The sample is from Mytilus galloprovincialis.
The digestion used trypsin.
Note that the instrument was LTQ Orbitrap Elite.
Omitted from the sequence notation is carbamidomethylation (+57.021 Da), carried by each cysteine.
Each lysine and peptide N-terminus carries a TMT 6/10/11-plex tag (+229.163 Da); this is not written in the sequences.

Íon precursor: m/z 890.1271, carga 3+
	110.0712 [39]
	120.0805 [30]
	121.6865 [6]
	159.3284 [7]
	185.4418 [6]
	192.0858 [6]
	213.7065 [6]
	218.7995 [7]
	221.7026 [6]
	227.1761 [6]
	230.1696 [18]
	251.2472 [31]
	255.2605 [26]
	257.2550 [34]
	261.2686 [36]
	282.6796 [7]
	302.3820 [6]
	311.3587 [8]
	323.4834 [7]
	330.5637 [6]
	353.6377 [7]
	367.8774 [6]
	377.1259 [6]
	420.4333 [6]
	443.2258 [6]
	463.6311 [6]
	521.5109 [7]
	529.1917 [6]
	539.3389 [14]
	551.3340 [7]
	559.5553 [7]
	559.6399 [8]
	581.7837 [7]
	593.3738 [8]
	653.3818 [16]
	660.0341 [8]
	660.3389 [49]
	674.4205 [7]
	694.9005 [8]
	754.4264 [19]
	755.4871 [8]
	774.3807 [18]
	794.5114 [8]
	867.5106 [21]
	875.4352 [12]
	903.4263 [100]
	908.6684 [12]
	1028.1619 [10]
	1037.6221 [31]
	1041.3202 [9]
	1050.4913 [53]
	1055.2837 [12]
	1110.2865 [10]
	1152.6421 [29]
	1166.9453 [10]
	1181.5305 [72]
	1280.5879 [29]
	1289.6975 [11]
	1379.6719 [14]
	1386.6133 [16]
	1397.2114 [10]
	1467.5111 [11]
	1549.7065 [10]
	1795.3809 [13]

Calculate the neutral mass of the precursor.
2667.359 Da [(m/z − 1.00728) × 3].

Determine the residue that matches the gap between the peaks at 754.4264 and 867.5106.
Observed 113.0842, residue mass 113.0841, matched to leucine or isoleucine (L/I).

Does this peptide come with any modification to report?
Yes. On the peptide: deamidation on N12.

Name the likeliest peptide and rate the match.
SDLDNEFMVVHN[+0.9840]GIITNYK - 0.99

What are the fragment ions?
y2: 539.3389
y3: 653.3818
y4: 754.4264
y5: 867.5106
y7: 1037.6221
y8: 1152.6421
y9: 1289.6975
b4: 660.3389
b5: 774.3807
b6: 903.4263
b7: 1050.4913
b8: 1181.5305
b9: 1280.5879
b10: 1379.6719
int(II): 227.1761
imm(H): 110.0712
imm(F): 120.0805
intact tag: 230.1696

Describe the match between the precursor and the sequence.
Using the theoretical m/z of 890.1279, one obtains an error of -0.9 ppm.

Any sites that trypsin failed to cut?
None were missed.